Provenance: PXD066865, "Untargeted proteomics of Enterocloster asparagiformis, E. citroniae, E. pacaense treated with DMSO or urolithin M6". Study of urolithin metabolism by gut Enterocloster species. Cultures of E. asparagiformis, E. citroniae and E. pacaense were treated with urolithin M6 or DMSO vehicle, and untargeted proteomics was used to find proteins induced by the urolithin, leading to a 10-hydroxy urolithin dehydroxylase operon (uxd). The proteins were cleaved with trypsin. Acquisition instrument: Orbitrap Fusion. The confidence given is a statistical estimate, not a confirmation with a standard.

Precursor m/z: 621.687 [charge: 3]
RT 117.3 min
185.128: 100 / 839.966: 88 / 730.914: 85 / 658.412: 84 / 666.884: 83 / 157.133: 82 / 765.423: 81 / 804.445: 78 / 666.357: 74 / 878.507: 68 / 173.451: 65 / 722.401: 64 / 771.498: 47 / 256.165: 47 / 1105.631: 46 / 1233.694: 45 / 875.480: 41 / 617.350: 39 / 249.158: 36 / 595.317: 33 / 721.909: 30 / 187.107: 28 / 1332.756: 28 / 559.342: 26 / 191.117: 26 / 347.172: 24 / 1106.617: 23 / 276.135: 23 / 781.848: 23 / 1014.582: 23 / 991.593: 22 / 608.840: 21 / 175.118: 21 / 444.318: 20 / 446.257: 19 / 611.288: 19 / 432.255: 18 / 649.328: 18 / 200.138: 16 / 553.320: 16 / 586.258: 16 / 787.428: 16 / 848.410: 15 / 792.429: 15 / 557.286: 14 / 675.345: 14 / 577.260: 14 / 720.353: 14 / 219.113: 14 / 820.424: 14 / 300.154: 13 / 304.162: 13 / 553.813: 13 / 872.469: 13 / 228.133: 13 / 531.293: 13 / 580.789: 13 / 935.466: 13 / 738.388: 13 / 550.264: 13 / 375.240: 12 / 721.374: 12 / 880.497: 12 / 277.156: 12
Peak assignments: y1 175.12 | y2 304.16 | y3 432.26 | y4 595.32 | y5 666.36 | y6 765.42 | y7 878.51 | y8 991.59 | y9 1105.63 | y9²⁺ 553.32 | y10 1233.69 | y10²⁺ 617.35 | y11 1332.76 | y11²⁺ 666.88 | y12²⁺ 730.91 | y13²⁺ 804.45 | y14²⁺ 839.97 | y15²⁺ 875.48 | b2 185.13 | b3 256.17 | b5 531.29 | b8 872.47 | y5-NH3 649.33 | y10-NH3²⁺ 608.84 | y12-H2O²⁺ 721.91 | y12-NH3²⁺ 722.40 | a2 157.13 | internal-AF-CO 191.12 | internal-QV-CO 200.14 | internal-AF 219.11 | internal-QV 228.13 | internal-FQ 276.14 | internal-AFQ 347.17
Peptide call: LAAFQVQNLLVAYKER
Chance of being right: 99%
Close rivals: none
Monoisotopic mass: 1862.0414 Da
Matched intensity: 67%
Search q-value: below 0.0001
Organism: [Clostridium] asparagiforme
Precursor neutral mass: 1862.039 Da